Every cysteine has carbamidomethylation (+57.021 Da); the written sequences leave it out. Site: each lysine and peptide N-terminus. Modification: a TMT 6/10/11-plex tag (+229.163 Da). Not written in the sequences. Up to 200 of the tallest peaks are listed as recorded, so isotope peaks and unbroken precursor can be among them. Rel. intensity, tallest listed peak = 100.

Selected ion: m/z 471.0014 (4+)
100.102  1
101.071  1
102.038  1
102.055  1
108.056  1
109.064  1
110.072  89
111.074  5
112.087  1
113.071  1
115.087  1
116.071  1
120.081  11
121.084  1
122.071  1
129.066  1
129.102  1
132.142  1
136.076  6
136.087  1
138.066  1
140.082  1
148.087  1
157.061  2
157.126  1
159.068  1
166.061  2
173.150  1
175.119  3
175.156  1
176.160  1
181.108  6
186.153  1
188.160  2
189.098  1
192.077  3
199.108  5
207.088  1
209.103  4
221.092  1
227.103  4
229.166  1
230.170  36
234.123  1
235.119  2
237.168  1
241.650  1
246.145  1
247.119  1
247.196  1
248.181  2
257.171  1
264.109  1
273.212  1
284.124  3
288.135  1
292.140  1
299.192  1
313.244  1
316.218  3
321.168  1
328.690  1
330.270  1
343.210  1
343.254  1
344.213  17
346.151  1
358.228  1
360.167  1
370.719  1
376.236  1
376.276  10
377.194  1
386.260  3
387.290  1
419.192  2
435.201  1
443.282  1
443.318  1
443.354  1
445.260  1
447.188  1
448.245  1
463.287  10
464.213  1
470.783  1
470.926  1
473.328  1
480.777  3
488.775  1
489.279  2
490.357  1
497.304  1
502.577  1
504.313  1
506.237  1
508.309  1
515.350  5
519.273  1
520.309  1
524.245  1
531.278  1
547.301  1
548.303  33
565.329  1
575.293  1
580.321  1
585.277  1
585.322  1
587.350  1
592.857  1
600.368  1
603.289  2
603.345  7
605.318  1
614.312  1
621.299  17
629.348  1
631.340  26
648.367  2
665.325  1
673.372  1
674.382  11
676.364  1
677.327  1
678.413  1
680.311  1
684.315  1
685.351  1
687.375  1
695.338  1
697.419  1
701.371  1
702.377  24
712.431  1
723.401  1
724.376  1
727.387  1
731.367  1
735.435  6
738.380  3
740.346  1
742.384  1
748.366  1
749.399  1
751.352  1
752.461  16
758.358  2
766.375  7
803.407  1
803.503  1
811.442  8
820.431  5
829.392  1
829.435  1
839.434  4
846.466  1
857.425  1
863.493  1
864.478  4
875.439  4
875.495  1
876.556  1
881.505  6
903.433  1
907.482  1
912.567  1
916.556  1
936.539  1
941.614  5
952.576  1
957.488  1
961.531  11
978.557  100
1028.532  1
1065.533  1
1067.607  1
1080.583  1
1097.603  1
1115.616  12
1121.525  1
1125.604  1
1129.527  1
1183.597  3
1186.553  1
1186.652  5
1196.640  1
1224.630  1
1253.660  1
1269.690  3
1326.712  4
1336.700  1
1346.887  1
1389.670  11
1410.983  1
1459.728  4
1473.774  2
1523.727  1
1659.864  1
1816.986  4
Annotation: 102.055 is immonium E; 110.072 is immonium H; 111.074 is immonium H+i; 112.087 is immonium R-NH3; 120.081 is immonium F; 121.084 is immonium F+i; 136.076 is immonium Y; 181.108 is int(AH-CO); 199.108 is int(PE-CO); 209.103 is int(AH); 221.092 is int(GY); 227.103 is int(PE); 230.170 is whole tag; 235.119 is int(HP); 284.124 is int(PEG); 316.218 is a1; 344.213 is b1; 376.276 is y1; 377.194 is int(GYR); 435.201 is int(AHPE); 447.188 is int(PEGY); 463.287 is a2; 480.777 is y6-H2O^2; 502.577 is b11^3; 506.237 is int(EGYR); 515.350 is y2-NH3; 520.309 is a3; 531.278 is b3-NH3; 548.303 is b3; 585.322 is y8-NH3^2; 603.289 is int(PEGYR); 631.340 is b4-CH4SO; 677.327 is b4-H2O; 678.413 is y3-NH3; 695.338 is b4; 702.377 is b5-CH4SO; 735.435 is y4-NH3; 738.380 is a5; 748.366 is b5-H2O; 752.461 is y4; 766.375 is b5; 839.434 is b6-CH4SO; 863.493 is y5-H2O; 864.478 is y5-NH3; 875.439 is a6; 881.505 is y5; 903.433 is b6; 961.531 is y6-NH3; 978.557 is y6; 1065.533 is b8-CH4SO; 1097.603 is y7-H2O; 1115.616 is y7; 1129.527 is b8; 1186.553 is b9; 1186.652 is y8; 1269.690 is y9-CH4SO; 1326.712 is y10-CH4SO; 1473.774 is y11-CH4SO
Proposed sequence: NFGM[+15.9949]AHPEGYRK (95%)
Modified residues: oxidation on M4
Elemental formula: C78[13C]8H131N21[15N]2O22S
Bond coverage: 9 of 11
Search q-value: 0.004
From protein: Acetyl-coenzyme A carboxylase carboxyl transferase subunit alpha (accA, Q99TG3)
Observed mass: 1879.976 Da

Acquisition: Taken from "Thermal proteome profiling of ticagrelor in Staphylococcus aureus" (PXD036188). Origin (species): Staphylococcus aureus. Sample conditions: tmt mix: ticagrelor doses and temperatures (2D thermal proteome profiling). The enzyme used for digestion was trypsin. MS instrument: Q Exactive.